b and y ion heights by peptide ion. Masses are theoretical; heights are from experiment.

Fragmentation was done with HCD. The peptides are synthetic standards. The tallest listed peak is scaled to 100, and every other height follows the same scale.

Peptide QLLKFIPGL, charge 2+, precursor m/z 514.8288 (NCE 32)
(132.102 : 7.0) "y1",
(189.123 : 3.0) "y2",
(242.150 : 5.0) "b2",
(286.176 : 100.0) "y3",
(355.234 : 5.0) "b3",
(399.260 : 3.0) "y4",
(449.281 : 1.0) "b8++",
(483.329 : 2.0) "b4",
(630.397 : 6.0) "b5",
(674.424 : 4.0) "y6",
(743.481 : 9.0) "b6",
(787.508 : 7.0) "y7",
(897.556 : 2.0) "b8"

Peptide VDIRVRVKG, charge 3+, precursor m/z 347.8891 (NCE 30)
(204.134 : 2.0) "y2",
(215.103 : 3.0) "b2",
(357.740 : 3.0) "y6++",
(370.232 : 2.0) "b6++",
(414.282 : 88.0) "y7++",
(419.767 : 1.0) "b7++",
(459.304 : 1.0) "y4",
(471.796 : 100.0) "y8++",
(483.814 : 1.0) "b8++",
(558.372 : 4.0) "y5"

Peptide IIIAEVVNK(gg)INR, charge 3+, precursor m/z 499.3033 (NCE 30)
(175.119 : 15.0) "y1",
(227.175 : 83.0) "b2",
(289.162 : 40.0) "y2",
(322.696 : 4.0) "y4++",
(340.259 : 6.0) "b3",
(379.717 : 11.0) "y5++",
(402.246 : 44.0) "y3",
(411.297 : 3.0) "b4",
(429.251 : 16.0) "y6++",
(478.785 : 19.0) "y7++",
(540.339 : 6.0) "b5",
(543.307 : 19.0) "y8++",
(578.825 : 44.0) "y9++",
(635.367 : 37.0) "y10++",
(639.408 : 4.0) "b6",
(644.384 : 29.0) "y4",
(691.909 : 6.0) "y11++",
(758.427 : 100.0) "y5",
(857.495 : 91.0) "y6",
(956.564 : 40.0) "y7",
(1085.606 : 30.0) "y8",
(1156.643 : 20.0) "y9"